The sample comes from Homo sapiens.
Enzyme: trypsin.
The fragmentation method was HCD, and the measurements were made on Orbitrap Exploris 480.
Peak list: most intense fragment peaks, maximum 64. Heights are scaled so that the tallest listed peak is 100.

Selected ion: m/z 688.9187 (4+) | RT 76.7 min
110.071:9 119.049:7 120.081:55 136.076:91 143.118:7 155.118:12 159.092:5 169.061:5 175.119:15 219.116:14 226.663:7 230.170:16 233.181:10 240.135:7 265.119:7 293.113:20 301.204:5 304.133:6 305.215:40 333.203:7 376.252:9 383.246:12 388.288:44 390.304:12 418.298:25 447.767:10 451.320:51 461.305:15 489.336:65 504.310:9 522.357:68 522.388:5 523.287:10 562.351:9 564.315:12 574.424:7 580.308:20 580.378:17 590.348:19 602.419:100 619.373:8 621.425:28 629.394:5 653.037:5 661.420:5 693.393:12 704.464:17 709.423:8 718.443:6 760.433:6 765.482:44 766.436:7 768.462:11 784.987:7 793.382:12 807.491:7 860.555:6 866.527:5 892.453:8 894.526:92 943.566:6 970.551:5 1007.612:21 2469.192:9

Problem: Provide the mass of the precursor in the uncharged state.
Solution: M = (m/z − 1.00728) × 4 = 2751.646 Da.

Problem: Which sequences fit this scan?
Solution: [TMTpro]-IAIYELLFK[TMTpro]EGVM[Oxidation]VAK[TMTpro] (prob. 99%)

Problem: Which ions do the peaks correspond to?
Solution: 120.081 [Imm-F] | 136.076 [Imm-Y] | 265.119 [int YE-CO] | 293.113 [int YE] | 304.133 [int GVM[Oxidation]] | 305.215 [cleaved tag] | 390.304 [a(1)] | 418.298 [b(1)] | 451.320 [y(1)] | 489.336 [b(2)] | 522.357 [y(2)] | 562.351 [int K[TMTpro]E] | 574.424 [a(3)] | 580.378 [int FK[TMTpro]] | 602.419 [b(3)] | 619.373 [int K[TMTpro]EG] | 621.425 [y(3)] | 704.464 [y(4)-CH4SO] | 709.423 [int FK[TMTpro]E] | 718.443 [int K[TMTpro]EGV] | 765.482 [b(4)] | 768.462 [y(4)] | 860.555 [y(6)-CH4SO] | 866.527 [a(5)] | 894.526 [b(5)] | 943.566 [b(11) 2+] | 1007.612 [b(6)]

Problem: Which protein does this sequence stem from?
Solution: Small ribosomal subunit protein eS10 (RPS10, P46783), residues 9 to 24.

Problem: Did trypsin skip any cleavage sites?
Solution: It contains 1, located after K9.